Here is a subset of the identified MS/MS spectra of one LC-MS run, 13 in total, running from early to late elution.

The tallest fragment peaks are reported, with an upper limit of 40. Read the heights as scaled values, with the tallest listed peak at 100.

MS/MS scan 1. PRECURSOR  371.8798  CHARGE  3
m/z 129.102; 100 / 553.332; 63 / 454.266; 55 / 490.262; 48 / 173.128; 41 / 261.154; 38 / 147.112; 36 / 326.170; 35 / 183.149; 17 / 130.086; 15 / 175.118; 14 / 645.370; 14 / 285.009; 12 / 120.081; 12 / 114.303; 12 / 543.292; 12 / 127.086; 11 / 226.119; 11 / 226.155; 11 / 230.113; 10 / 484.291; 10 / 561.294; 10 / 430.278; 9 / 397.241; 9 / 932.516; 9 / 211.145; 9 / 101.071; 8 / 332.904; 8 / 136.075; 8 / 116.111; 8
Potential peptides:
1. KPLDVATQNK: 99%
Marked peaks:
y1: 147.112
y2: 261.154
y4: 490.262
y5: 561.294
b2: 226.155
b4: 454.266
b5: 553.332
y1-H2O: 129.102
y1-NH3: 130.086
y5-H2O: 543.292
int(PL-CO): 183.149
int(PL): 211.145
int(TQ): 230.113
int(PLD): 326.170
imm. Q: 101.071

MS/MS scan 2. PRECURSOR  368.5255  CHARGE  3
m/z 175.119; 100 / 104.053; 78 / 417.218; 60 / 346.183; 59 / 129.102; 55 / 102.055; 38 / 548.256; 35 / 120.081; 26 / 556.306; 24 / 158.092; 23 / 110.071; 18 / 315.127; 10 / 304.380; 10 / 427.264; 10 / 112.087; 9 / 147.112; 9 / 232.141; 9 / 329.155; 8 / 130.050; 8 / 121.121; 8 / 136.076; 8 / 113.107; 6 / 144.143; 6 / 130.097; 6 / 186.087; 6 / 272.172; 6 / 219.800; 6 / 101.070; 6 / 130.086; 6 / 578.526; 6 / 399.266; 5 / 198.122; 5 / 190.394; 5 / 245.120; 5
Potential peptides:
1. KLNAEMANGR: 99%
Marked peaks:
y1: 175.119
y2: 232.141
y3: 346.183
y4: 417.218
y5: 548.256
b4: 427.264
b5: 556.306
y1-NH3: 158.092
y3-NH3: 329.155
int(NA): 186.087
int(NAE): 315.127
imm. E: 102.055
imm. M: 104.053
imm. R-NH3: 112.087

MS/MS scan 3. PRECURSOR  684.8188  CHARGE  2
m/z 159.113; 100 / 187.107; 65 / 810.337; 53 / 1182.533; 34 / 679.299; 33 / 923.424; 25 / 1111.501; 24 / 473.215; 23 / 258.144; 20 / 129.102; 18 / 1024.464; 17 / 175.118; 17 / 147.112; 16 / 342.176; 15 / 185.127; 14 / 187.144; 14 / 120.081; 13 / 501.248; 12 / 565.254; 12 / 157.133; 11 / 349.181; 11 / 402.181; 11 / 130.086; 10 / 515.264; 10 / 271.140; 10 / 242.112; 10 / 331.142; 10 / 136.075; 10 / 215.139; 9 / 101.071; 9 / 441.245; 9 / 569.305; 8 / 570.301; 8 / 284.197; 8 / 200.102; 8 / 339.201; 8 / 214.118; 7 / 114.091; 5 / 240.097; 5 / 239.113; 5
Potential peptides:
1. SVASTLMNSESSR: 90%
Marked peaks:
y1: 175.118
y3: 349.181
y5: 565.254
y6: 679.299
y7: 810.337
y8: 923.424
y9: 1024.464
y10: 1111.501
y11: 1182.533
b2: 187.107
b3: 258.144
a2: 159.113
int(TL-CO): 187.144
int(TL): 215.139

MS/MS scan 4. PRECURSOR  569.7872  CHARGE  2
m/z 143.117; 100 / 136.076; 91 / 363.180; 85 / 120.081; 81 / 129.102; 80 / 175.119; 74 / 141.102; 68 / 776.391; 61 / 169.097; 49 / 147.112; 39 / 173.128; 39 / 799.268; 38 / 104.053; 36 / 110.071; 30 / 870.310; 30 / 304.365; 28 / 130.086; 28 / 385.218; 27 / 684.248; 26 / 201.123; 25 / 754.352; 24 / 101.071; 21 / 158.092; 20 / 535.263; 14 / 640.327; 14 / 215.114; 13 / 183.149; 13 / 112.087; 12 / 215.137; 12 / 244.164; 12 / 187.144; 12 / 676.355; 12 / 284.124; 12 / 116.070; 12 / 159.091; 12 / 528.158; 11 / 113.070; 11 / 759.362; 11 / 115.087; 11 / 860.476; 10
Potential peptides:
1. RIDLYDMGR: 90%
Marked peaks:
y1: 175.119
y3: 363.180
y6: 754.352
b3: 385.218
b6: 776.391
y1-NH3: 158.092
y2-NH3: 215.114
b6-NH3: 759.362
imm. M: 104.053
imm. R-NH3: 112.087
imm. Y: 136.076

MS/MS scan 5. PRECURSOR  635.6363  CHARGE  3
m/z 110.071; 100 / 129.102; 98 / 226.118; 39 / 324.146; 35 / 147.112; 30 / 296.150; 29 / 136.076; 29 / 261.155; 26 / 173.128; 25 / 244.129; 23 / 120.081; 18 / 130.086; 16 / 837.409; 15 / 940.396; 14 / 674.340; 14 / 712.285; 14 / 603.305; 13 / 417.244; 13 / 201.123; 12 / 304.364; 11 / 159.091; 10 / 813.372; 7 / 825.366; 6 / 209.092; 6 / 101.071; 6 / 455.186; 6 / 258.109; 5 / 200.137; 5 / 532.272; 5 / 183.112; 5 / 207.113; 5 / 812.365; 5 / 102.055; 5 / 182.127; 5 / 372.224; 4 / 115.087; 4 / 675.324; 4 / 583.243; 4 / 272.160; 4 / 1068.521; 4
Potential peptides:
1. HWMQEIDKYAADGVNK: 99%
Marked peaks:
y1: 147.112
y2: 261.155
y4: 417.244
y5: 532.272
y6: 603.305
y7: 674.340
y8: 837.409
b2: 324.146
b3: 455.186
b4: 583.243
b5: 712.285
b6: 825.366
b7: 940.396
y1-H2O: 129.102
y1-NH3: 130.086
y2-NH3: 244.129
a2: 296.150
int(QE): 258.109
imm. Q: 101.071
imm. E: 102.055
imm. H: 110.071
imm. Y: 136.076
imm. W: 159.091

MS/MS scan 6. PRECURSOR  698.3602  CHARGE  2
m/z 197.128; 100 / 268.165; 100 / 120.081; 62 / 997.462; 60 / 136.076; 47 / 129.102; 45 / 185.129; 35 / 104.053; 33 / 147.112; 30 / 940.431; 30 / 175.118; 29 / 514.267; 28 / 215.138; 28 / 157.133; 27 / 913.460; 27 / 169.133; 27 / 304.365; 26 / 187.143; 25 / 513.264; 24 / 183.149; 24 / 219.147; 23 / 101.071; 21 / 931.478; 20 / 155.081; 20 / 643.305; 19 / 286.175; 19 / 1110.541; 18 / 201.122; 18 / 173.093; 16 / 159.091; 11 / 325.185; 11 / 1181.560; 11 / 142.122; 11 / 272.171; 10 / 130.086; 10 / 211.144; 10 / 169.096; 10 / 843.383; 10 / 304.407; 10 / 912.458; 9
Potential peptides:
1. LTALGPAEGFYEK: 99%
Marked peaks:
y1: 147.112
y5: 643.305
y7: 843.383
y8: 940.431
y9: 997.462
y10: 1110.541
b2: 215.138
b3: 286.175
y1-H2O: 129.102
y1-NH3: 130.086
b2-H2O: 197.128
b3-H2O: 268.165
a2: 187.143
int(GP): 155.081
int(AL-CO): 157.133
int(PA): 169.096
int(TA): 173.093
int(AL): 185.129
imm. F: 120.081
imm. Y: 136.076

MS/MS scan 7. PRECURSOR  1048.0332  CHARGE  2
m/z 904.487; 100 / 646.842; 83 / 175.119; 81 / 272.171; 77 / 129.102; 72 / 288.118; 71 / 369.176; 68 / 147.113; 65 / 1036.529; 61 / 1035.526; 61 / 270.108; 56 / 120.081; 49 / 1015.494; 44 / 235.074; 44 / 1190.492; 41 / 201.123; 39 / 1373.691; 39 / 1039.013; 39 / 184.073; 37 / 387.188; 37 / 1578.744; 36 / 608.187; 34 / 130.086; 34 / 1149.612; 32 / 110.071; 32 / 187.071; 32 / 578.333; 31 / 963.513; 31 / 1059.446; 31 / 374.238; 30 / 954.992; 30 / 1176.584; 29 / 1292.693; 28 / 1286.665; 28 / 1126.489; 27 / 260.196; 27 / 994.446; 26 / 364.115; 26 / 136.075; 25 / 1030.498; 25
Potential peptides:
1. GETVLSTDVTEMQIYRPR: 90%
Marked peaks:
y1: 175.119
y2: 272.171
y7: 963.513
y10: 1292.693
y10++: 646.842
y16++: 954.992
b2: 187.071
b3: 288.118
b4: 387.188
y9-NH3: 1176.584
y13-NH3: 1578.744
b3-H2O: 270.108
b4-H2O: 369.176
precursor-H2O++: 1039.013
int(TV): 201.123
imm. Y: 136.075

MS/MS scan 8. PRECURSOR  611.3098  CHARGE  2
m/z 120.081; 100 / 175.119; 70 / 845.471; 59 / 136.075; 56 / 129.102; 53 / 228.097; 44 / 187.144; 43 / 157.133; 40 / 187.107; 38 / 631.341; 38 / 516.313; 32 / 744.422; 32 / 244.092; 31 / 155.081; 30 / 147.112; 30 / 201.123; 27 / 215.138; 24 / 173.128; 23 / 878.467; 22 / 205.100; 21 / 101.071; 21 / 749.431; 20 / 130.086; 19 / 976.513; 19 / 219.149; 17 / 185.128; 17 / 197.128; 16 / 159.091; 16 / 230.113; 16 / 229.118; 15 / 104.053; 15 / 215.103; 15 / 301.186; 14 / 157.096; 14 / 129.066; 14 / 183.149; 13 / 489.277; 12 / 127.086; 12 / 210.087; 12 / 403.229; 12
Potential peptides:
1. GSTMTLDLLDR: 99%
Marked peaks:
y1: 175.119
y3: 403.229
y4: 516.313
y5: 631.341
y6: 744.422
y7: 845.471
y8: 976.513
b3-H2O: 228.097
imm. M: 104.053

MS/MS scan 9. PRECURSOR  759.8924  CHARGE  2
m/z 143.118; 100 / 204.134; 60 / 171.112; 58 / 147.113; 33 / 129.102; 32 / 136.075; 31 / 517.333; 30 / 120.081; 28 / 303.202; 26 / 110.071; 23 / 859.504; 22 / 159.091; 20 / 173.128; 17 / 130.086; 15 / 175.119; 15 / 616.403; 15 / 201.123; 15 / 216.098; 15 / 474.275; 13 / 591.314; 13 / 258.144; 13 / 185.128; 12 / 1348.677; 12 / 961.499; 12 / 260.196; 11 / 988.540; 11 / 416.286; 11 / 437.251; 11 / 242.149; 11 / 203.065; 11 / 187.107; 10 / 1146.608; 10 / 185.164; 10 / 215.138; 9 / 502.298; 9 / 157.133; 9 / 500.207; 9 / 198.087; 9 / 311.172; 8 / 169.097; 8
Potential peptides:
1. AVSDGTEGWVTLVGK: 99%
Marked peaks:
y1: 147.113
y2: 204.134
y3: 303.202
y4: 416.286
y5: 517.333
y6: 616.403
y8: 859.504
y9: 988.540
y11: 1146.608
y13: 1348.677
b2: 171.112
b3: 258.144
y1-H2O: 129.102
y1-NH3: 130.086
y2-NH3: 187.107
a2: 143.118
int(VT-CO): 173.128
int(VT): 201.123
int(SD): 203.065
int(TL): 215.138
imm. W: 159.091

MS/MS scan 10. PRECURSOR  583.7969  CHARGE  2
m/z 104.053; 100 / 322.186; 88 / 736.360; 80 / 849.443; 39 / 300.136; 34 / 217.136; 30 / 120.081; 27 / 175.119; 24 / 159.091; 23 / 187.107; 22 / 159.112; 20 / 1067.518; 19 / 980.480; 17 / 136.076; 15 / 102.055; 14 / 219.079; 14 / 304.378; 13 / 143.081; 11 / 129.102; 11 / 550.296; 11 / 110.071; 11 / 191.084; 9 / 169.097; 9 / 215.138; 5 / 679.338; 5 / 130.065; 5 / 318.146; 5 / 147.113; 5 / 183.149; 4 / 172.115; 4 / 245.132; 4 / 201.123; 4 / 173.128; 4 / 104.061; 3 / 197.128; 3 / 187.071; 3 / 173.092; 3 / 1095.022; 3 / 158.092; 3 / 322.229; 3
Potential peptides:
1. VSMLGELDFR: 99%
Marked peaks:
y1: 175.119
y2: 322.186
y4: 550.296
y5: 679.338
y6: 736.360
y7: 849.443
y8: 980.480
y9: 1067.518
b2: 187.107
b3: 318.146
y1-NH3: 158.092
b2-H2O: 169.097
b3-H2O: 300.136
a2: 159.112
int(GE): 187.071
int(SM-CO): 191.084
int(ML-CO): 217.136
int(SM): 219.079
int(ML): 245.132
imm. E: 102.055
imm. M: 104.053
imm. F: 120.081

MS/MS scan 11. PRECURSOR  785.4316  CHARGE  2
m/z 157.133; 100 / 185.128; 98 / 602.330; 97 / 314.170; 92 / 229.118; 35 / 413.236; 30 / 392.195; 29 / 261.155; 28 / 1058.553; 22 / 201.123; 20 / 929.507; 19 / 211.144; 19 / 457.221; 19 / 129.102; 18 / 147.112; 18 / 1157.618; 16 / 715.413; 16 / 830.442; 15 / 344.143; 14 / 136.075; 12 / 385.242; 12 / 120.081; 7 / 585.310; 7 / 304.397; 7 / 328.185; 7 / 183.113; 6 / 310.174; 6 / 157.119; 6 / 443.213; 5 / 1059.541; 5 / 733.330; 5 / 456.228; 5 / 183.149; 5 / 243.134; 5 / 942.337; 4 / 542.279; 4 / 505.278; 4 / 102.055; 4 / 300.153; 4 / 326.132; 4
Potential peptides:
1. AIEVVEVDIPIMNK: 99%
Marked peaks:
y1: 147.112
y2: 261.155
y3: 392.195
y4: 505.278
y5: 602.330
y6: 715.413
y7: 830.442
y8: 929.507
y9: 1058.553
y10: 1157.618
b2: 185.128
b3: 314.170
b4: 413.236
y1-H2O: 129.102
y5-NH3: 585.310
a2: 157.133
a4: 385.242
int(IP-CO): 183.149
int(EV-CO): 201.123
int(IP): 211.144
int(EV): 229.118
int(IE): 243.134
int(EVV-H2O): 310.174
int(EVD-H2O): 326.132
int(EVV): 328.185
int(EVD): 344.143
int(VEVD): 443.213
int(PIMN): 456.228
imm. E: 102.055

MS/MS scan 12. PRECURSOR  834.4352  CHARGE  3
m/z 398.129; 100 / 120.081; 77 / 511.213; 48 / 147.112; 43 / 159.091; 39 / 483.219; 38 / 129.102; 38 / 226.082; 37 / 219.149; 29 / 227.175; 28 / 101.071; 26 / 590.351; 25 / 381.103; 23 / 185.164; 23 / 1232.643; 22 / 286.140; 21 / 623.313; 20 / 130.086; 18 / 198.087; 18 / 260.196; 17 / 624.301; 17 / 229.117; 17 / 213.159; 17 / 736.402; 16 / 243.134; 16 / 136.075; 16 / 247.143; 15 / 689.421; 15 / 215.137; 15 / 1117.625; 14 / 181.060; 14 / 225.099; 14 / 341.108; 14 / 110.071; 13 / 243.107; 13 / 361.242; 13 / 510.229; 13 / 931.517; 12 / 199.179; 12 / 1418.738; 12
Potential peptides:
1. QNDGLILVETWDDANKVTQTIK: 90%
Marked peaks:
y1: 147.112
y2: 260.196
y3: 361.242
y5: 590.351
y6: 689.421
y10: 1117.625
y11: 1232.643
y12: 1418.738
b2: 243.107
y1-H2O: 129.102
y1-NH3: 130.086
b2-H2O: 225.099
b2-NH3: 226.082
b3-NH3: 341.108
b4-NH3: 398.129
b5-H2O: 510.229
b5-NH3: 511.213
b6-H2O: 623.313
b6-NH3: 624.301
b7-H2O: 736.402
a1: 101.071
int(LV-CO): 185.164
int(LI-CO): 199.179
int(LV): 213.159
int(TI): 215.137
int(LI): 227.175
int(VE): 229.117
int(DGL): 286.140
imm. W: 159.091

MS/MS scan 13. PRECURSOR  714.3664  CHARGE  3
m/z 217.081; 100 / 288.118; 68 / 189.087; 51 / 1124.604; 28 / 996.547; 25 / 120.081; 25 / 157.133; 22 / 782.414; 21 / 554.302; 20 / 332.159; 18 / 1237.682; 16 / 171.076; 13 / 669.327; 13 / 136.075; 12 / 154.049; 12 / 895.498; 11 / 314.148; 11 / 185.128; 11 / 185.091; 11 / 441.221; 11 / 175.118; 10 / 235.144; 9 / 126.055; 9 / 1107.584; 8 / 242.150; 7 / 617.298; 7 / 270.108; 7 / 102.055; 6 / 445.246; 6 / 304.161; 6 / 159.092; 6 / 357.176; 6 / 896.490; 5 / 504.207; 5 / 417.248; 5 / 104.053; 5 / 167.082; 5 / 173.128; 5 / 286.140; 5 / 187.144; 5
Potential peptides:
1. SEALGDPSFIQTLLDLHER: 99%
Marked peaks:
y1: 175.118
y2: 304.161
y3: 441.221
y4: 554.302
y5: 669.327
y6: 782.414
y7: 895.498
y8: 996.547
y9: 1124.604
y10: 1237.682
b2: 217.081
b3: 288.118
y9-NH3: 1107.584
b3-H2O: 270.108
a2: 189.087
int(AL-CO): 157.133
int(PS-H2O): 167.082
int(PS): 185.091
int(AL): 185.128
int(IQ): 242.150
int(LGD): 286.140
int(PSF-H2O): 314.148
int(PSF): 332.159
int(ALGD): 357.176
int(PSFI): 445.246
imm. E: 102.055
imm. F: 120.081

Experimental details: Sample: Prorocentrum donghaiense. Recorded for this sample: material: cells (field phytoplankton); setting: coastal sea, dinoflagellate bloom area; extract: tryptic peptides, high-pH reversed-phase fraction. The proteins were cleaved with trypsin. Spectra were acquired by HCD fragmentation; the instrument was Q Exactive HF.